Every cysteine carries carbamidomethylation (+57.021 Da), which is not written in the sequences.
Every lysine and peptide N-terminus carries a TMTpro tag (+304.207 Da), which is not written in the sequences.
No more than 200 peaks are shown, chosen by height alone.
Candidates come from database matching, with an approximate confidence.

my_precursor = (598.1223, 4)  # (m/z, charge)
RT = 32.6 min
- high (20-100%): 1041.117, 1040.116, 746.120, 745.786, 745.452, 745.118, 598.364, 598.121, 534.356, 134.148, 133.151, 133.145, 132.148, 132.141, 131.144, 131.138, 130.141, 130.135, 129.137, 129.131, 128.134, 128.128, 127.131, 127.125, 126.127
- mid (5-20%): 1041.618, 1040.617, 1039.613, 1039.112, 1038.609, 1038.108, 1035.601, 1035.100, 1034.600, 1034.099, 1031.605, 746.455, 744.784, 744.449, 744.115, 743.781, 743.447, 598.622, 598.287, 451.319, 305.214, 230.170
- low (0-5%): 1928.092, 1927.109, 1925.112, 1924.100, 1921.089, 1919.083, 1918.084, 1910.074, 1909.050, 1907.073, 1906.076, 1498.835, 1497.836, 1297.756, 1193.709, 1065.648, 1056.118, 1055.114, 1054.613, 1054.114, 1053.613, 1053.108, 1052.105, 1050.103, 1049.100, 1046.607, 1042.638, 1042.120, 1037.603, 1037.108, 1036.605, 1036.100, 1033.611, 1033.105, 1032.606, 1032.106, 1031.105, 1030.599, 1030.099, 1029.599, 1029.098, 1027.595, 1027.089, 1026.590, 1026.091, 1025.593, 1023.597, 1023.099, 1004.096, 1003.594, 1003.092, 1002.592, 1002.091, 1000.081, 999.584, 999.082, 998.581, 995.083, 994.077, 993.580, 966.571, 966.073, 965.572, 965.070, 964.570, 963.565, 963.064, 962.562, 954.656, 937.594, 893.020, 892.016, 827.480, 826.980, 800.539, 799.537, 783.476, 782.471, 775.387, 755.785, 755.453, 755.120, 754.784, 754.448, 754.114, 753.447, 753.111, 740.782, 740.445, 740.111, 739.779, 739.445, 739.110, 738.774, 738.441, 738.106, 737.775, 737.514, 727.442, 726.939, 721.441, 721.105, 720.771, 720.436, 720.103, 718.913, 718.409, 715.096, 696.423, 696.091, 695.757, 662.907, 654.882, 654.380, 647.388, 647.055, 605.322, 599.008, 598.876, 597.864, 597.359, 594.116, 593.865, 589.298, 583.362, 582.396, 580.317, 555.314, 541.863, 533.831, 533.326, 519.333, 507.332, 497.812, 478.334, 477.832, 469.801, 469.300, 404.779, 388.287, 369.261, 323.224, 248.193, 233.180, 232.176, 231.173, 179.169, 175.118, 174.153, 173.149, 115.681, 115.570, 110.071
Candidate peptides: {"KAEGAQNQAKK": 0.90}
Modifications: only the fixed ones
Error: +0.2 ppm
Share of listed intensity explained: 58%
Backbone bonds with an ion: 9 of 10
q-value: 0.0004
Protein: Ribosome-binding protein 1 (RRBP1, Q9P2E9)
Residues: 291-301
Measured neutral mass: 2388.460 Da
Order taken from the database: A9-K10
Peak annotations:
451.319  y1 +K
954.656  y3 +AK
477.832  y3^2
541.863  y4^2 +Q
662.907  y6^2 +QN
726.939  y8^2 +GA
826.980  y10^2 +AE
737.514  b1 +K
369.261  b1^2
404.779  b2^2 +A
937.594  b3 +E
469.300  b3^2
497.812  b4^2 +G
1065.648  b5 +A
533.326  b5^2
1193.709  b6 +Q
654.380  b7^2 +N
718.409  b8^2 +Q
647.055  b10^3 +AK
593.865  p-17^4
598.121  p^4
305.214  intact tag
126.127  reporter ion
127.125  reporter ion
127.131  reporter ion
128.128  reporter ion
128.134  reporter ion
129.131  reporter ion
129.137  reporter ion
130.135  reporter ion
130.141  reporter ion
131.138  reporter ion
131.144  reporter ion
132.141  reporter ion
132.148  reporter ion
133.145  reporter ion
133.151  reporter ion
134.148  reporter ion
469.801  b3^2 M+1
478.334  y3^2 M+1
533.831  b5^2 M+1
594.116  p-17^4 M+1
647.388  b10^3 M+1
654.882  b7^2 M+1
718.913  b8^2 M+1
727.442  y8^2 M+1
827.480  y10^2 M+1

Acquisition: Sampled organism(s): Homo sapiens. The proteins had been digested by trypsin. Instrument used: Orbitrap Exploris 480. Fragmentation used: HCD.